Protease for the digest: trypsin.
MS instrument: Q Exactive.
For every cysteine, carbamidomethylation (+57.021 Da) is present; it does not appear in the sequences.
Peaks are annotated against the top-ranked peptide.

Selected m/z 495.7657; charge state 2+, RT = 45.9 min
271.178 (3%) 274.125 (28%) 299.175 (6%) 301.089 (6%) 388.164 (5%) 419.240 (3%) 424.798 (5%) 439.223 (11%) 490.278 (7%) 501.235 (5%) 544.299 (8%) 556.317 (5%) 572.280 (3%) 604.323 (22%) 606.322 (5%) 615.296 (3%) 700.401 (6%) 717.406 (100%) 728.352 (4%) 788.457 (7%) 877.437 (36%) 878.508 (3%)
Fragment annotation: {"y3": 419.240, "y4": 490.278, "y5": 604.323, "y6": 717.406, "y7": 877.437, "y7++": 439.223, "b2": 274.125, "b5": 572.280, "y2-NH3": 271.178, "internal CLN": 388.164}
Peptide: LCLNAMIR [very strong, 99%]
Mods: only the fixed ones
Elemental formula: C41H75N13O11S2
Mass error: +1.8 ppm
Matched intensity: 78%
Bond coverage: 5 of 7
Measured neutral mass: 989.517 Da
Residues the ladder does not order: M6-R8